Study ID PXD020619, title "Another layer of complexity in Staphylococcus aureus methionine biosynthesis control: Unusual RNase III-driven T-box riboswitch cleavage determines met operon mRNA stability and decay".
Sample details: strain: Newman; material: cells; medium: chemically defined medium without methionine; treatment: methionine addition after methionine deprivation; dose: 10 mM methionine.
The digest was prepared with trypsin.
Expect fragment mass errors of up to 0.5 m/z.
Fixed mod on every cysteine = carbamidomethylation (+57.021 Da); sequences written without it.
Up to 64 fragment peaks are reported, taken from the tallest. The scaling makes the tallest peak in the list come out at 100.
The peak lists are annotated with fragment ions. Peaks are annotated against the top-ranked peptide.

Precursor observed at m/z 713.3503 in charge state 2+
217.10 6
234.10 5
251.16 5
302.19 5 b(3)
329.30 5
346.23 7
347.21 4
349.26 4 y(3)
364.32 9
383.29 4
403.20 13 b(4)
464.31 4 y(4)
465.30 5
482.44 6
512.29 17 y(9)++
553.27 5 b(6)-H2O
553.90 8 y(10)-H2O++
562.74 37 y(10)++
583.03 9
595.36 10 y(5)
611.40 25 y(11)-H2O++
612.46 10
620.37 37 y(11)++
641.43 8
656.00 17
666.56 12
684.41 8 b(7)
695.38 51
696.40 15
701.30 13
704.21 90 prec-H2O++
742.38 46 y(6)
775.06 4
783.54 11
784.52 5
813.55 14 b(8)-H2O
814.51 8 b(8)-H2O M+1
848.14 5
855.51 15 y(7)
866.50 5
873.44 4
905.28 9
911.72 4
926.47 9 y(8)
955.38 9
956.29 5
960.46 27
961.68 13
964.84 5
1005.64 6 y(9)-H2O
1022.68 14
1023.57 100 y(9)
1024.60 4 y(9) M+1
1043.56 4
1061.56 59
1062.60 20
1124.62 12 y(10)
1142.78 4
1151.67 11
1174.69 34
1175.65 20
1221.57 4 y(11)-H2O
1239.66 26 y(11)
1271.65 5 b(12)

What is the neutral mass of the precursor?
Result 1424.686 Da; calc: (m/z − 1.00728) × 2.

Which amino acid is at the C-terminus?
Lysine, i.e. K.

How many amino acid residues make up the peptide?
Length: 13 residues.

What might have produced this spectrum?
SVDTPAIFMDHGK(+8.01)
Probability: 0.99
Not ruled out: nothing close

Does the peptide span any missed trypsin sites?
None.

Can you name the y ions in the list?
y3, y4, y5, y6, y7, y8, y9, y10 and y11.

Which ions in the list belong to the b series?
b3, b4, b7 and b12.